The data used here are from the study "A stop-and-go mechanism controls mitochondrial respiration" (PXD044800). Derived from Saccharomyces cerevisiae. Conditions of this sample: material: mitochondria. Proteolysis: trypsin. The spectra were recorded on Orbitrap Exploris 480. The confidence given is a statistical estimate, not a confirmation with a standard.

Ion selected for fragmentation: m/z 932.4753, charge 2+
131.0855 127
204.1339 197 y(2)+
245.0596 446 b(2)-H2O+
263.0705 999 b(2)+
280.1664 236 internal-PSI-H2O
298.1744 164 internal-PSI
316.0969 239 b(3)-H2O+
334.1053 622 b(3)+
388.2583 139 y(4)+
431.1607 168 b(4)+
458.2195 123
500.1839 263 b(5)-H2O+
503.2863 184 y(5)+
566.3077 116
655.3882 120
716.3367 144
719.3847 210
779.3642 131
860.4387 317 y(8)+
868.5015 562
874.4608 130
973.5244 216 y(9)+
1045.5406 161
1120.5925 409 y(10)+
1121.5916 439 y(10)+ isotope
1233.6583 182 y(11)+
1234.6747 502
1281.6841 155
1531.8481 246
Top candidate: [+27.9949]-SM[+15.9949]APSIIFIDEIDAIGK (prob. 85%)
Formula: C83H134N18O28S | Calculated monoisotopic mass: 1862.9336 Da | Explained intensity: 66% | Bond coverage: 10 of 16 | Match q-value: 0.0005 | Protein: Mitochondrial inner membrane m-AAA protease component YTA10 (AFG3, P39925) | Order not fixed by the main ion series: S1-M2, S5-I6, D10-I12, A14-I15, G16-K17